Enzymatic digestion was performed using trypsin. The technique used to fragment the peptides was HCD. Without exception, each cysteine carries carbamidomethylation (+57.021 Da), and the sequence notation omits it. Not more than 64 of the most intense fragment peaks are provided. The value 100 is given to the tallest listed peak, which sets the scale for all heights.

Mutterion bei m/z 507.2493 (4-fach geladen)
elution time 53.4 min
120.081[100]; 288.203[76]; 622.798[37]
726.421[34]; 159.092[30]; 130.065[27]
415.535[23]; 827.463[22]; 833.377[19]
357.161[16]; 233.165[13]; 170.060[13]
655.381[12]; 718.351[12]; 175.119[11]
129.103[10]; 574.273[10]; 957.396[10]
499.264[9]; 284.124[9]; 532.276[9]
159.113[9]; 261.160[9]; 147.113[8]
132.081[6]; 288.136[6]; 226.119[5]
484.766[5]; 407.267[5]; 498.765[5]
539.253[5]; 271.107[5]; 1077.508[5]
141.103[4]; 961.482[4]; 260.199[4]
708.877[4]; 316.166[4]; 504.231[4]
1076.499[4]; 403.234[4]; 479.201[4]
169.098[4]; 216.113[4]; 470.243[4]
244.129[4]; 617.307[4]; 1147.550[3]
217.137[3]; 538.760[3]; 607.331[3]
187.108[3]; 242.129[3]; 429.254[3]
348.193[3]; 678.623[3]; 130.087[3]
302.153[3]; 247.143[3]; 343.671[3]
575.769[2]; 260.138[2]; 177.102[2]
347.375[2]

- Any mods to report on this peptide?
  No reportable modification.

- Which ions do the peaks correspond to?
  imm(F) 120.08
internal PA-CO 141.10
imm(W) 159.09
internal SV-CO 159.11
internal PA 169.10
y_1 175.12
internal SV 187.11
a_2 233.17
internal DK 244.13
b_2 261.16
internal PAD 284.12
internal VMG 288.14
y_2 288.20
internal GFP 302.15
internal FPA 316.17
b_3 348.19
y_3 403.23
y_10(3+) 415.54
b_4-H2O 429.25
y_4 532.28
y_8(2+) 538.76
y_9(2+) 574.27
b_6-H2O 617.31
y_10(2+) 622.80
y_5 718.35
y_6 833.38
y_7 961.48
y_8 1076.50
y_8 M+1 1077.51
y_9 1147.55

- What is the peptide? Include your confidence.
  #1 IFSVMGFPADKDWEDIR (prob. 0.99)

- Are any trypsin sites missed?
  1; cleavage was missed after K11.

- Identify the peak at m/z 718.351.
  The annotation at m/z 718.351 is y_5, which stands for the last 5 residues (WEDIR), charge 1+.